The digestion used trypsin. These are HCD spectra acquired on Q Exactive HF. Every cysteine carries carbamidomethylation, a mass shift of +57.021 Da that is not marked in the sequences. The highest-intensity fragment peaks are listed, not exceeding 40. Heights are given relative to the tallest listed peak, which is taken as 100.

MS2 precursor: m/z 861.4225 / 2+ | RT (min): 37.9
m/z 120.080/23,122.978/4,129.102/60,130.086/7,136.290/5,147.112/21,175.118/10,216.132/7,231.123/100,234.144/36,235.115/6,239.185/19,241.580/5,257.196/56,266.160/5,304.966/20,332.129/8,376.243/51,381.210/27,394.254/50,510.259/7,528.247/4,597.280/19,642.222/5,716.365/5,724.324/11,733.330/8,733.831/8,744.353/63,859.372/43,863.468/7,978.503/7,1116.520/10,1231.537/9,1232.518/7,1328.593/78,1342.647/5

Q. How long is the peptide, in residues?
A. It has 15 residues.

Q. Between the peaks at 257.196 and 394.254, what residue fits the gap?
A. The match is histidine (H): gap 137.058, residue mass 137.059.

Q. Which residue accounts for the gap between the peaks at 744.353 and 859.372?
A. The gap equals 115.019 and corresponds to asparagine (N) with deamidation, which has a residue mass of 115.027.

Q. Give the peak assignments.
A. 147.112 (y1 +K); 234.144 (y2 +S); 381.210 (y3 +F); 510.259 (y4 +E); 597.280 (y5 +S); 744.353 (y6 +F); 859.372 (y7 +N[Deamidated]); 1116.520 (y10 +ASV); 1231.537 (y11 +D); 1328.593 (y12 +P); 733.330 (y13^2+ +H); 257.196 (b2 +KK); 394.254 (b3 +H); 863.468 (b8); 978.503 (b9 +N[Deamidated]); 129.102 (y1-18); 130.086 (y1-17); 216.132 (y2-18); 724.324 (y13-18^2+); 239.185 (b2-18); 376.243 (b3-18); 266.160 (int(KH)); 120.080 (imm F); 733.831 (y13^2+ isotope)

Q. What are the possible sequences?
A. KKHPDASVN[Deamidated]FSEFSK [99%]

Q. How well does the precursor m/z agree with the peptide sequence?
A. Compared with the calculated m/z (861.4283), the error amounts to -6.7 ppm.